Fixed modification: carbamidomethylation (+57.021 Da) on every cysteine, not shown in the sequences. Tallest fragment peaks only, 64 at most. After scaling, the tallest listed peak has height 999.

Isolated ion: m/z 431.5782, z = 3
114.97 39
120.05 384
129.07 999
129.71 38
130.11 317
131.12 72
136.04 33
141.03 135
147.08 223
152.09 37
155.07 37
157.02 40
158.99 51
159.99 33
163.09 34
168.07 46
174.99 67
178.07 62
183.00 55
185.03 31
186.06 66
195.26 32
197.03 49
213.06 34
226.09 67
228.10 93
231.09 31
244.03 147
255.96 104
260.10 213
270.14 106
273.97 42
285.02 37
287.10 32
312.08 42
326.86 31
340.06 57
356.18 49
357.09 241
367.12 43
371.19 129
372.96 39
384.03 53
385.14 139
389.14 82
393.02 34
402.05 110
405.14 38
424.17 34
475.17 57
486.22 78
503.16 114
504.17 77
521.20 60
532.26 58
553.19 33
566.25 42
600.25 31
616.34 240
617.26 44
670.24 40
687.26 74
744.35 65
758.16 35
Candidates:
  KGTDFKLNELK 99%
Modified residues: none | Elemental formula: C58H97N15O18 | Calculated monoisotopic mass: 1291.7136 Da | Matched intensity: 49% | Bond coverage: 9 of 10
Ions assigned: {"120.05": "F immonium", "129.07": "y1-H2O", "147.08": "y1", "186.06": "b2", "260.10": "y2", "270.14": "b3-NH3", "287.10": "b3", "371.19": "y3-H2O", "385.14": "b4-NH3", "389.14": "y3", "402.05": "b4", "503.16": "y4", "616.34": "y5", "617.26": "y5 isotope", "744.35": "y6"}

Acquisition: The enzyme used for digestion was trypsin. Acquired with HCD fragmentation. Low-resolution MS/MS; allow 0.5 m/z on fragment masses.